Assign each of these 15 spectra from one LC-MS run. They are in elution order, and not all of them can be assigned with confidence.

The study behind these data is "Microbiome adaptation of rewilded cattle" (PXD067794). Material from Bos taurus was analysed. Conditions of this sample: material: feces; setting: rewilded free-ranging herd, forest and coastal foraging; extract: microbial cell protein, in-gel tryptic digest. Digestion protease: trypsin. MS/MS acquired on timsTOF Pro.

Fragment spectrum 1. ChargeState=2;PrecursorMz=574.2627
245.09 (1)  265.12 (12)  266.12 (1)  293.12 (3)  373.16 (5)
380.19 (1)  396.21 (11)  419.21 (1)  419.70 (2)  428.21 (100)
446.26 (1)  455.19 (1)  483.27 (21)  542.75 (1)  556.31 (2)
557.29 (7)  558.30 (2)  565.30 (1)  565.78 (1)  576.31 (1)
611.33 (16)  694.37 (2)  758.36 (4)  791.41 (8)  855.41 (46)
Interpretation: YQ[+0.9840]PM[+15.9949]QPNPR (prob. 98%)
Mods: deamidation on Q2 and oxidation on M4 | Error: -1.7 ppm | From protein: Myeloperoxidase (MPO, A6QPT4) | Order not shown by the fragments: Y1-Q2, P6-R9
Annotation: 483.27 -> y4, 611.33 -> y5, 758.36 -> y6, 855.41 -> y7, 428.21 -> y7²⁺, 293.12 -> b2, 694.37 -> y6-CH4SO, 791.41 -> y7-CH4SO, 396.21 -> y7-CH4SO²⁺, 419.70 -> y7-NH3²⁺, 265.12 -> a2, 245.09 -> PM[+15.9949] internal, 373.16 -> PM[+15.9949]Q internal

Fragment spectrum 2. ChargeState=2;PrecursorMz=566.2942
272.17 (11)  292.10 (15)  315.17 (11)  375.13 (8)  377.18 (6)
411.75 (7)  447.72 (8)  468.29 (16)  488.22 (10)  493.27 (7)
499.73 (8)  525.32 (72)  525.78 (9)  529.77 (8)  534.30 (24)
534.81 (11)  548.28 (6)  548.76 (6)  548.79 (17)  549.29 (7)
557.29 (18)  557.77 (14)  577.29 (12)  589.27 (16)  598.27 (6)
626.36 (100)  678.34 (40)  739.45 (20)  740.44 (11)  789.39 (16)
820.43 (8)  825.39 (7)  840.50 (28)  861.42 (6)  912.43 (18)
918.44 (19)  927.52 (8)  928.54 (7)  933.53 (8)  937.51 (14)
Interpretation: [+57.0215]-M[+15.9949]STITGPVPR (prob. 90%)
Mods: carbamidomethylation on the N-terminus and oxidation on M1 | Error: -1.4 ppm | From protein: Fibrinogen alpha chain (FGA, P02672) | Order not shown by the fragments: P7-V8, P9-R10
Annotation: 272.17 -> y2, 468.29 -> y4, 525.32 -> y5, 626.36 -> y6, 739.45 -> y7, 840.50 -> y8, 927.52 -> y9, 292.10 -> b2, 411.75 -> y8-H2O²⁺, 375.13 -> b3-H2O, 488.22 -> b4-H2O, 534.30 -> prec-CH4SO²⁺, 557.29 -> prec-H2O²⁺

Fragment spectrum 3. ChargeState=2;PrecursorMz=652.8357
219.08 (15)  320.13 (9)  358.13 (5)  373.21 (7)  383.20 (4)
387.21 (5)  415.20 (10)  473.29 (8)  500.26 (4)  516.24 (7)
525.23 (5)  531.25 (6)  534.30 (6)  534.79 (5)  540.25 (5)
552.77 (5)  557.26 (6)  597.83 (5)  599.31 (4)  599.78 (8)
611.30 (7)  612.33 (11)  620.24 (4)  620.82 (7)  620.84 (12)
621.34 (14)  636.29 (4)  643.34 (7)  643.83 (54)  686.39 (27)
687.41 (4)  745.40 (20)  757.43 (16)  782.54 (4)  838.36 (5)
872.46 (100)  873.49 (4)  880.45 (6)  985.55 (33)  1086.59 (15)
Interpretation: M[+15.9949]ATLN[+0.9840]ANVQVAR (prob. 99%)
Mods: oxidation on M1 and deamidation on N5 | Error: +1.1 ppm | From protein: Elastase, neutrophil expressed (ELANE, G3MWP1) | Order not shown by the fragments: M1-A2, N7-V8, Q9-R12
Annotation: 473.29 -> y4, 686.39 -> y6, 757.43 -> y7, 872.46 -> y8, 985.55 -> y9, 1086.59 -> y10, 219.08 -> b2, 320.13 -> b3, 534.79 -> y10-H2O²⁺, 415.20 -> b4-H2O, 620.84 -> prec-CH4SO²⁺, 643.83 -> prec-H2O²⁺, 621.34 -> prec-CH4SO²⁺+i

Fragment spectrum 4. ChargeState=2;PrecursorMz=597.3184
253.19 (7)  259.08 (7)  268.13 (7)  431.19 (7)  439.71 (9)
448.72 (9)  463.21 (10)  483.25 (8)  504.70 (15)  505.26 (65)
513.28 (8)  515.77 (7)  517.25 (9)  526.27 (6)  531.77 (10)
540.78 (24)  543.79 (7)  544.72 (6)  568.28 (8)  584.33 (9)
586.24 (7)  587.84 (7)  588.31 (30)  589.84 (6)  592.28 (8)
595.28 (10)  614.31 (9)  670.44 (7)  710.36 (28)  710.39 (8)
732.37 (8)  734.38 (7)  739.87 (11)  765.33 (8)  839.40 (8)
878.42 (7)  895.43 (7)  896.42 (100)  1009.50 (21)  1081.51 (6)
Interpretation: LAIGEGQQHQL (prob. 99%)
Mods: none | Error: +1.9 ppm | From protein: Fibrinogen gamma-B chain (FGG, P12799) | Cleavage: one end was not made by the enzyme | Order not shown by the fragments: G6-Q10
Annotation: 710.36 -> y6, 839.40 -> y7, 896.42 -> y8, 448.72 -> y8²⁺, 1009.50 -> y9, 505.26 -> y9²⁺, 540.78 -> y10²⁺, 531.77 -> b10²⁺, 878.42 -> y8-H2O, 439.71 -> y8-H2O²⁺, 588.31 -> prec-H2O²⁺

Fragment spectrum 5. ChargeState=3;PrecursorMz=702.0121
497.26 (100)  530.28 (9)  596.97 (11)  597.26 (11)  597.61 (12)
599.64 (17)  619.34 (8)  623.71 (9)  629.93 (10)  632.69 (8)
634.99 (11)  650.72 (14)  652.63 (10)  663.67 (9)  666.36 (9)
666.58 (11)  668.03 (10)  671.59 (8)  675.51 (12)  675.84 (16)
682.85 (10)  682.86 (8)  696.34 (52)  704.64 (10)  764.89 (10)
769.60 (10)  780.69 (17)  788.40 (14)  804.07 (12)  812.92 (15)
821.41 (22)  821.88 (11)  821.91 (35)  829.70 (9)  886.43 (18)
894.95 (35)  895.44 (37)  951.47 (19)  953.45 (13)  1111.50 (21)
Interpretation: DSLFNYQKN[+0.9840]SKDSNTLTK (prob. 25%); alternatively DSLFNYQ[+0.9840]KNSKDSNTLTK (prob. 15%)
Annotation (first sequence): 497.26 -> y9²⁺, 682.85 -> y12²⁺, 821.41 -> y14²⁺, 894.95 -> y15²⁺, 951.47 -> y16²⁺, 663.67 -> y17³⁺, 1111.50 -> b9, 821.88 -> b14²⁺, 886.43 -> y15-NH3²⁺, 696.34 -> prec-NH3³⁺

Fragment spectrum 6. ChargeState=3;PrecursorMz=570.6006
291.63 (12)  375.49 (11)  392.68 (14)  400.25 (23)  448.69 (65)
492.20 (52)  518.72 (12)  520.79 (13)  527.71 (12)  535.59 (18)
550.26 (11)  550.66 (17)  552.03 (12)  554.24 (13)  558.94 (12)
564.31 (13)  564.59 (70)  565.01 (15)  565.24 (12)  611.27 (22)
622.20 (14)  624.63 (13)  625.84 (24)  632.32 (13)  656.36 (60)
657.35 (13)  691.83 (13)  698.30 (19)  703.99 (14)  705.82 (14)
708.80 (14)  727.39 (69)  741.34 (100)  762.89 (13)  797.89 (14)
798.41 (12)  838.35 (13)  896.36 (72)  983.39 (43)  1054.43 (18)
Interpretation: DLAKDIASDT[-18.0106]SGDYEK (prob. 45%); alternatively DLAKDIASD[-18.0106]TSGDYEK (prob. 35%)
Annotation (first sequence): 554.24 -> y4, 611.27 -> y5, 698.30 -> y6, 896.36 -> y8, 448.69 -> y8²⁺, 983.39 -> y9, 492.20 -> y9²⁺, 1054.43 -> y10, 527.71 -> y10²⁺, 705.82 -> y13²⁺, 741.34 -> y14²⁺, 797.89 -> y15²⁺, 656.36 -> b6, 727.39 -> b7, 550.26 -> b11²⁺, 518.72 -> y10-H2O²⁺, 564.59 -> prec-H2O³⁺

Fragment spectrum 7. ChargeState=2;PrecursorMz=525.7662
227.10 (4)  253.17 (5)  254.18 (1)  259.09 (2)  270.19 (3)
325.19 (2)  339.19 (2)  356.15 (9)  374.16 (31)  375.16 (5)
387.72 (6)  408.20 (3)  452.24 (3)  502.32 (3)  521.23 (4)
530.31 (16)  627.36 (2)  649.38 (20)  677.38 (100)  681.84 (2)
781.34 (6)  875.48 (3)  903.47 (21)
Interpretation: IRPYFPEQ[+0.9840] (prob. 99%)
Mods: deamidation on Q8 | Error: -0.3 ppm | From protein: Fibrinogen beta chain (FGB, P02676) | Order not shown by the fragments: I1-R2, P3-Y4
Annotation: 374.16 -> y3, 521.23 -> y4, 781.34 -> y6, 270.19 -> b2, 530.31 -> b4, 677.38 -> b5, 339.19 -> b5²⁺, 387.72 -> b6²⁺, 903.47 -> b7, 452.24 -> b7²⁺, 259.09 -> y2-H2O, 356.15 -> y3-H2O, 253.17 -> b2-NH3, 502.32 -> a4, 649.38 -> a5, 875.48 -> a7, 227.10 -> PE internal, 408.20 -> PYF internal

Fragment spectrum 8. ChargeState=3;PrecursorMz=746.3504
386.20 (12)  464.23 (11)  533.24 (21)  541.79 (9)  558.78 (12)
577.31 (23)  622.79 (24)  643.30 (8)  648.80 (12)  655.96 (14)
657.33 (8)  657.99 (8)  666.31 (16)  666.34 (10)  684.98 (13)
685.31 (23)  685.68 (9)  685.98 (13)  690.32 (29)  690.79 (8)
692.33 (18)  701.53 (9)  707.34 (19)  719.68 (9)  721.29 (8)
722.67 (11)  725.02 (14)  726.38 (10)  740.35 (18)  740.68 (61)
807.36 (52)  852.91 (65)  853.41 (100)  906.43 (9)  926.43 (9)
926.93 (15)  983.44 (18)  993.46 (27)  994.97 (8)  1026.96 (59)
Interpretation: ALSNM[+15.9949]PVEKEESVDDIW[+15.9949]SR (prob. 70%)
Annotation: 464.23 -> y3, 577.31 -> y4, 692.33 -> y5, 807.36 -> y6, 906.43 -> y7, 993.46 -> y8, 690.32 -> y11²⁺, 852.91 -> y14²⁺, 926.43 -> y15²⁺, 983.44 -> y16²⁺, 655.96 -> y16³⁺, 1026.96 -> y17²⁺, 722.67 -> y18³⁺, 386.20 -> b4, 533.24 -> b5, 622.79 -> b11²⁺, 666.31 -> b12²⁺, 707.34 -> b13-NH3²⁺, 725.02 -> prec-CH4SO³⁺, 740.35 -> prec-H2O³⁺, 740.68 -> prec-NH3³⁺, 853.41 -> y14²⁺+i, 926.93 -> y15²⁺+i

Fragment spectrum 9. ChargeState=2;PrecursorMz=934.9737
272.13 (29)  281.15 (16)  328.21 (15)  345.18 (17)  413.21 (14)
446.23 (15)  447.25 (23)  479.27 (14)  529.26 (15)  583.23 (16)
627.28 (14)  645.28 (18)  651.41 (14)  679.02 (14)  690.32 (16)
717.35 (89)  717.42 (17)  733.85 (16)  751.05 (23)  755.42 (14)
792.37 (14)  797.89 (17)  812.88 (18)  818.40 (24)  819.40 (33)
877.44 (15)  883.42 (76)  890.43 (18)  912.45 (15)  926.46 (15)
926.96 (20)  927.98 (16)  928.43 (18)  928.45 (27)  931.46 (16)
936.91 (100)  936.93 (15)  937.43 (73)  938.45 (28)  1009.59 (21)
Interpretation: [+57.0215]-ALGTEYFVLTPSSPSSR (prob. 40%)
Annotation: 446.23 -> y4, 717.35 -> y7, 818.40 -> y8, 529.26 -> b5, 938.45 -> b8, 926.46 -> prec-NH3²⁺, 926.96 -> prec-NH3²⁺+i

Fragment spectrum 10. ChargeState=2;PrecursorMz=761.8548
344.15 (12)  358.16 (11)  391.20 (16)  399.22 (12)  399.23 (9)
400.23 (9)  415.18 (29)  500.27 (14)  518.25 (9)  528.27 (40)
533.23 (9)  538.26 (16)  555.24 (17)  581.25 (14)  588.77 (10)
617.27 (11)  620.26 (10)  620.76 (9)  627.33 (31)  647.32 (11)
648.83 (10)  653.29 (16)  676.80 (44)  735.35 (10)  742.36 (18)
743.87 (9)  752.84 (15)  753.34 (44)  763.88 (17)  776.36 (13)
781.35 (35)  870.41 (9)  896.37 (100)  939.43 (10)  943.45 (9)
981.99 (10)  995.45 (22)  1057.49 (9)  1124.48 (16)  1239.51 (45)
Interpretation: GLIDEVDQDFTS[+27.9949]R (prob. 55%); alternatively GLIDEVDQDFT[+27.9949]SR (prob. 30%)
From protein: Fibrinogen alpha chain (FGA, P02672)
Annotation (first sequence): 391.20 -> y3, 538.26 -> y4, 653.29 -> y5, 781.35 -> y6, 896.37 -> y7, 995.45 -> y8, 1124.48 -> y9, 1239.51 -> y10, 620.26 -> y10²⁺, 676.80 -> y11²⁺, 399.22 -> b4, 528.27 -> b5, 627.33 -> b6, 742.36 -> b7, 870.41 -> b8, 500.27 -> a5, 752.84 -> prec-H2O²⁺, 753.34 -> prec-NH3²⁺, 358.16 -> IDE internal

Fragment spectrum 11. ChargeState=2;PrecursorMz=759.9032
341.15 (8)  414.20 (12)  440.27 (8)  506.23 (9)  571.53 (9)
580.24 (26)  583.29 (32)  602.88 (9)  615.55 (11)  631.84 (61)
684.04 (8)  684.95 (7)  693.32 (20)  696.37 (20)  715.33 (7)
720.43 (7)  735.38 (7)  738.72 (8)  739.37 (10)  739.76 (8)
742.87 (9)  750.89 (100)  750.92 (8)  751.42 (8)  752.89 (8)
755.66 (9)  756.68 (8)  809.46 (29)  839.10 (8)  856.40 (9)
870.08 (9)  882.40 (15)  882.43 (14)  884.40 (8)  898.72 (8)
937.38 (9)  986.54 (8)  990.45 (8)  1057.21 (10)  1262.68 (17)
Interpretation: QQPNEILIFW[+15.9949]SK (prob. 35%)
Annotation: 583.29 -> y4, 696.37 -> y5, 809.46 -> y6, 1262.68 -> y10, 631.84 -> y10²⁺, 580.24 -> b5-NH3, 693.32 -> b6-NH3, 750.89 -> prec-H2O²⁺, 341.15 -> PNE internal

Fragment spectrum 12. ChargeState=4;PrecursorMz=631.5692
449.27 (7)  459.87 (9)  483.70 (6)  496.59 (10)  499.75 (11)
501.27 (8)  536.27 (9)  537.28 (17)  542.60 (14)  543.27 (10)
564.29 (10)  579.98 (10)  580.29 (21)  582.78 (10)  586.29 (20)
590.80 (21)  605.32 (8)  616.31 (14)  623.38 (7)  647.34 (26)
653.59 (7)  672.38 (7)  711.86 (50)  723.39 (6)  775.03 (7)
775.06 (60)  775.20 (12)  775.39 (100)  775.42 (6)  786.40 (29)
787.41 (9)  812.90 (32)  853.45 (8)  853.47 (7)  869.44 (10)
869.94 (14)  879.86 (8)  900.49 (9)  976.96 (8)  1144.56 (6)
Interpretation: TVGGKEDVIW[+15.9949]ELLNHAQEHFGK (prob. 40%)
Annotation: 590.80 -> y10²⁺, 647.34 -> y11²⁺, 711.86 -> y12²⁺, 812.90 -> y13²⁺, 869.44 -> y14²⁺, 775.06 -> y20³⁺, 786.40 -> b8, 775.39 -> y20³⁺+i, 869.94 -> y14²⁺+i

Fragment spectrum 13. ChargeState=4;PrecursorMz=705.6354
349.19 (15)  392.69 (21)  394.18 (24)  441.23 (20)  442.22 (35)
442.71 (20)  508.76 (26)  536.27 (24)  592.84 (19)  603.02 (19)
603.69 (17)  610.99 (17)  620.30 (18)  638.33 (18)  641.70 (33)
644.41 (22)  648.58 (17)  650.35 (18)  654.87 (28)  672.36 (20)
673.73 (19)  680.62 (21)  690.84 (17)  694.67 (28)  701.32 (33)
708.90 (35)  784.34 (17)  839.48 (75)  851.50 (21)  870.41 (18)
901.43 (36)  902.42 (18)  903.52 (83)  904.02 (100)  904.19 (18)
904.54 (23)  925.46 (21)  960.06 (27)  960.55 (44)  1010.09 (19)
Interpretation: NKDDQ[+0.9840]VTVIGAGVTLHEALAAADLLKR (prob. 55%); alternatively N[+0.9840]KDDQVTVIGAGVTLHEALAAADLLKR (prob. 30%)
From protein: Transketolase (TKT, Q6B855)
Annotation (first sequence): 644.41 -> y5, 839.48 -> y16²⁺, 903.52 -> y18²⁺, 960.06 -> y19²⁺, 701.32 -> b6, 901.43 -> b8, 536.27 -> b10²⁺, 925.46 -> b18²⁺, 784.34 -> b7-H2O, 442.22 -> b8-H2O²⁺, 442.71 -> b8-NH3²⁺, 904.02 -> y18²⁺+i

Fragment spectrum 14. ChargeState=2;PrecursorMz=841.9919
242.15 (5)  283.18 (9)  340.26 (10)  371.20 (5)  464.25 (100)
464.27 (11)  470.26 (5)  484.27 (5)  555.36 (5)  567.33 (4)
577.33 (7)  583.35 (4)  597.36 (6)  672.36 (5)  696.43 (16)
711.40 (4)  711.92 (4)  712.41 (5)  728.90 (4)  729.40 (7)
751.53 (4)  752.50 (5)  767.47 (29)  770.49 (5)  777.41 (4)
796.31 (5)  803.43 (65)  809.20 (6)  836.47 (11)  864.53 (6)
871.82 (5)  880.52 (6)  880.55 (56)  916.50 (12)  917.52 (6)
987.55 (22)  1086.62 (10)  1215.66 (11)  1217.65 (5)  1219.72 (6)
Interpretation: LLLQEVALPEIPGKY (prob. 99%)
Mods: none | Error: +2.2 ppm | From protein: Pregnancy zone protein (LOC506828, F1MJK3) | Cleavage: one end was not made by the enzyme | Order not shown by the fragments: P9-E10, P12-Y15
Annotation: 464.25 -> y4, 577.33 -> y5, 803.43 -> y7, 916.50 -> y8, 987.55 -> y9, 1086.62 -> y10, 1215.66 -> y11, 672.36 -> y12²⁺, 728.90 -> y13²⁺, 340.26 -> b3, 597.36 -> b5, 696.43 -> b6, 767.47 -> b7, 880.55 -> b8, 1219.72 -> b11, 242.15 -> LQ internal, 470.26 -> LQEV internal, 729.40 -> y13²⁺+i

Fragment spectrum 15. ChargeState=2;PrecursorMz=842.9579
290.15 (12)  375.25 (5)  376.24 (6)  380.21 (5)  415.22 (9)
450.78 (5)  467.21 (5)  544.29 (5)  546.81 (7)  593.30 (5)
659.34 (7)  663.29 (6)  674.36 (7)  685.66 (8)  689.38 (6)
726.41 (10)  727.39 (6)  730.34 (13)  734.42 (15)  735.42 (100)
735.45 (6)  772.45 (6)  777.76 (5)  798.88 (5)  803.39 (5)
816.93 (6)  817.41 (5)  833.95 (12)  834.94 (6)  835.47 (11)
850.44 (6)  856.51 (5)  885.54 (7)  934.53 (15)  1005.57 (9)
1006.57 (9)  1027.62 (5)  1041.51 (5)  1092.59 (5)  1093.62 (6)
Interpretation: AFALW[+3.9949]SAVTPLTFTR (prob. 40%)
Annotation: 734.42 -> y6, 835.47 -> y7, 934.53 -> y8, 1005.57 -> y9, 1092.59 -> y10, 546.81 -> y10²⁺, 290.15 -> b3, 593.30 -> b5, 850.44 -> b8, 689.38 -> y12-H2O²⁺, 833.95 -> prec-H2O²⁺, 1006.57 -> y9+i